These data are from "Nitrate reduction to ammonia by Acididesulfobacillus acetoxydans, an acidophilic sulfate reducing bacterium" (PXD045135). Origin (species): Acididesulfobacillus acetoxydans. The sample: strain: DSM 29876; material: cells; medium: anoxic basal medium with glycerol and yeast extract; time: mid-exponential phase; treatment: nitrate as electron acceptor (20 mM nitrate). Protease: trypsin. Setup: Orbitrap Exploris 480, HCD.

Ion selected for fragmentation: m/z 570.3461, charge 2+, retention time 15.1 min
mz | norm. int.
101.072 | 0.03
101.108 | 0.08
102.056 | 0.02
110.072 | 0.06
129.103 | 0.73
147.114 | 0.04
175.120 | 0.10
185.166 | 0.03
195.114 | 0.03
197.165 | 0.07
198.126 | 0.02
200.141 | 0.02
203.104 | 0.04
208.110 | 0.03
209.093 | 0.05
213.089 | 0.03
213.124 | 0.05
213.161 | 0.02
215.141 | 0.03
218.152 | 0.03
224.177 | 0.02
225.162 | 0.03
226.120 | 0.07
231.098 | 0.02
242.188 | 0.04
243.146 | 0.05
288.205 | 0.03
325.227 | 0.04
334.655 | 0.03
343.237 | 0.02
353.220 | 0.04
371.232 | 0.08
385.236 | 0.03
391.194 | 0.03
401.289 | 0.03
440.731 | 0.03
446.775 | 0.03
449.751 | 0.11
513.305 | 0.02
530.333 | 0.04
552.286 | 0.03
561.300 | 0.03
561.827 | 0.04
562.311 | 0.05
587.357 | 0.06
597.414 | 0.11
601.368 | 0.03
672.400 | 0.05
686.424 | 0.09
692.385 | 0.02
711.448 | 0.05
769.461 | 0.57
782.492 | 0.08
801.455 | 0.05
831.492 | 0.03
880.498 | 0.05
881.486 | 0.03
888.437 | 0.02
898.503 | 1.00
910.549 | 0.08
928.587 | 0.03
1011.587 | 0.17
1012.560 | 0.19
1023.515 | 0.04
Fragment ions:
a1: 101.108
Imm-E: 102.056
y1: 175.120
b2-H2O: 224.177
b2-NH3: 225.162
b2: 242.188
y2: 288.205
a3: 343.237
b3-H2O: 353.220
b3: 371.232
y7^2: 385.236
y3: 401.289
y8^2: 449.751
y4-NH3: 513.305
y4: 530.333
precursor-NH3^2: 561.827
y5: 601.368
y6: 672.400
y7: 769.461
y8-H2O: 880.498
y8-NH3: 881.486
y8: 898.503
y9: 1011.587
Proposed peptide: KIEPAAEIIR
Posterior probability: 99%
Alternatives: nothing close
PTMs: none
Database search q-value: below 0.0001
Source protein: Probable nitronate monooxygenase (DEACI_0862, A0A8S0W9N1)
Residues: 295-304
Species: Acididesulfobacillus acetoxydans
Observed mass: 1138.678 Da
Order not shown by the fragments: none